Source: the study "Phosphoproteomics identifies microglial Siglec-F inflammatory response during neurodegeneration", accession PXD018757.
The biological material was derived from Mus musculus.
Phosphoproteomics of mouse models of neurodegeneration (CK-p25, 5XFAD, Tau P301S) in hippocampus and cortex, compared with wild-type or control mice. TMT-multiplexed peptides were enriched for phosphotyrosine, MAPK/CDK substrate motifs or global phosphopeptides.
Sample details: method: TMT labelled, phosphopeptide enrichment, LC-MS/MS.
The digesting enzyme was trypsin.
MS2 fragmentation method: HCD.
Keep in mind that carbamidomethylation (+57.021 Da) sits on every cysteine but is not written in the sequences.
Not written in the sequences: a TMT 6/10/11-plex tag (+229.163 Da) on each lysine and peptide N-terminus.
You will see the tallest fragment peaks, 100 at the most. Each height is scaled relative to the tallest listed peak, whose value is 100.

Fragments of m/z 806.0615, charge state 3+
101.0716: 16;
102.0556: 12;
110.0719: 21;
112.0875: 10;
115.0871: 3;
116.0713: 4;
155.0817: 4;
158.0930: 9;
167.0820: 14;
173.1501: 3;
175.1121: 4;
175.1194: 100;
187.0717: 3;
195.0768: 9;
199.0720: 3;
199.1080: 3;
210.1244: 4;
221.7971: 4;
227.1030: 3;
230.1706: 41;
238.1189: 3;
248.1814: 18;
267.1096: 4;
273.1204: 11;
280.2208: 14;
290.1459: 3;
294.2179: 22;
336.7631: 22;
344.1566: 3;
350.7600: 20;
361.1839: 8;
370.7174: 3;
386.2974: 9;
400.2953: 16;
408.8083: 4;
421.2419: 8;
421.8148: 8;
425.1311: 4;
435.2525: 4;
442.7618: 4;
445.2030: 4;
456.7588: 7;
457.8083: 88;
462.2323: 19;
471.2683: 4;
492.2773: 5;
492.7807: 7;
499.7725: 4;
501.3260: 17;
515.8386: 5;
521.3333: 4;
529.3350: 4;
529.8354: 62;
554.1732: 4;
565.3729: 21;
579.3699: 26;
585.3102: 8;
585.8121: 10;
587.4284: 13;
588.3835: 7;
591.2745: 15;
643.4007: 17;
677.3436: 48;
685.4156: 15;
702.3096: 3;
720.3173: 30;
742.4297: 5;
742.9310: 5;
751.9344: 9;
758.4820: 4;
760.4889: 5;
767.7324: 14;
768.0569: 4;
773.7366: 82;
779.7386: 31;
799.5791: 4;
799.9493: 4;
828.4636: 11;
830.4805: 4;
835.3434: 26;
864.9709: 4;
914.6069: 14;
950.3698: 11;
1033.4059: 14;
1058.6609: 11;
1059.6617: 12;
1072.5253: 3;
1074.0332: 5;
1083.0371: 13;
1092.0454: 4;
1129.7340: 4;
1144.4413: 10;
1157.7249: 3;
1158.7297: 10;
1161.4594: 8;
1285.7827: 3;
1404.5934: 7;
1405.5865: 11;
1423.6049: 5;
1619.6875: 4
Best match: KIVDSGVQT[+79.9663]DDEETADR 99%
Molecular formula: C91[13C]8H165N24[15N]2O41P
Theoretical neutral mass: 2415.1572 Da
Error: +2.3 ppm
Backbone bonds with an ion: 16 of 16
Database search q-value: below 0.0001
Organism: Mus musculus
Measured neutral mass: 2415.163 Da
Explained peaks:
  175.1194 y1
  290.1459 y2
  361.1839 y3
  462.2323 y4
  591.2745 y5
  720.3173 y6
  835.3434 y7
  950.3698 y8
  587.4284 b1
  294.2179 b1++
  350.7600 b2++
  799.5791 b3
  400.2953 b3++
  914.6069 b4
  457.8083 b4++
  501.3260 b5++
  1058.6609 b6
  529.8354 b6++
  1157.7249 b7
  579.3699 b7++
  1285.7827 b8
  643.4007 b8++
  158.0930 y1-NH3
  273.1204 y2-NH3
  344.1566 y3-NH3
  445.2030 y4-NH3
  702.3096 y6-H2O
  1033.4059 y9-H3PO4
  1161.4594 y10-H3PO4
  1404.5934 y13-H3PO4
  742.4297 b10-H3PO4++
  799.9493 b11-H3PO4++
  1129.7340 a7
  187.0717 internal AD
  101.0716 imm. Q
  102.0556 imm. E
  112.0875 imm. R-NH3
  230.1706 tag ion
  742.9310 b10-H3PO4++ iso1
  1059.6617 b6 iso1
  1405.5865 y13-H3PO4 iso1